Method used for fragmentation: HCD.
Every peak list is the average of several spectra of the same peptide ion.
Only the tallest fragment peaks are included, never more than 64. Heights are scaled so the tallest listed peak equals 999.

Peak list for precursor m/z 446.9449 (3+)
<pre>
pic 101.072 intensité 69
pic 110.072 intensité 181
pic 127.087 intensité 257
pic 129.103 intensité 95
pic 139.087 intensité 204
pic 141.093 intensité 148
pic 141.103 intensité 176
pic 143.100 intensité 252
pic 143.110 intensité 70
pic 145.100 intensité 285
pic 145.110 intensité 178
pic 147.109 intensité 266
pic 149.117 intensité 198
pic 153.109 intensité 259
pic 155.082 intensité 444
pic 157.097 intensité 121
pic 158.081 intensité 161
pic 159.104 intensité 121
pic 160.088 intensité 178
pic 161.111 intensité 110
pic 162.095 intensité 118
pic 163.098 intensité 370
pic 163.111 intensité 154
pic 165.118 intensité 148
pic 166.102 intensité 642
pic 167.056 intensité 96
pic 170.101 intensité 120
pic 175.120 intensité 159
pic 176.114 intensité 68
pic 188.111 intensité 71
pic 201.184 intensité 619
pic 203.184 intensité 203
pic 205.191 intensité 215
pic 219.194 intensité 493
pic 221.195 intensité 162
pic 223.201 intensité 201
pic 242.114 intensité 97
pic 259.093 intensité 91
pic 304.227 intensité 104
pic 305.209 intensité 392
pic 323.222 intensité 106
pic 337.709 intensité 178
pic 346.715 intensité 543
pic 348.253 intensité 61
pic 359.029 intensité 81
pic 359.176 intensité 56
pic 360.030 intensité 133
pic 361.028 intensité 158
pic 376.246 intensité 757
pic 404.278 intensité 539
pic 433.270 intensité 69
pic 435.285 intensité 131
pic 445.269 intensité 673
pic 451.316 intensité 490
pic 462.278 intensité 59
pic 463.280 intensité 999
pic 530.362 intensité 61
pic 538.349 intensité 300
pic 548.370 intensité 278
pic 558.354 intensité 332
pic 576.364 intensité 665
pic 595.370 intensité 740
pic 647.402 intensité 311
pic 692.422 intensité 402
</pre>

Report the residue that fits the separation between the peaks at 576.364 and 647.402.
Measured gap 71.038 versus residue mass 71.037: a match to alanine (A).

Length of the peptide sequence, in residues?
The peptide is 8 residues long.

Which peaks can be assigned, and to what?
451.316: y1, 538.349: y2, 595.370: y3, 692.422: y4, 346.715: y4^2+, 376.246: b1, 463.280: b2, 576.364: b3, 647.402: b4, 337.709: y4-18^2+, 445.269: b2-18, 558.354: b3-18, 348.253: a1, 435.285: a2, 548.370: a3, 127.087: internal PG-28, 155.082: internal PG, 242.114: internal PGS, 305.209: intact tag

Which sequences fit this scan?
[+304.2054]-ASLAPGSK[+304.2054] [high, 99%]

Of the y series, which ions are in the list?
y1, y2, y3 and y4.

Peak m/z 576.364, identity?
m/z 576.364 is identified as b3, representing the first 3 residues (ASL), charge 1+.

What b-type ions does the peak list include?
b1, b2, b3 and b4.

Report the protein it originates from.
Aconitate hydratase A (acnA, P25516), residues 467 to 474.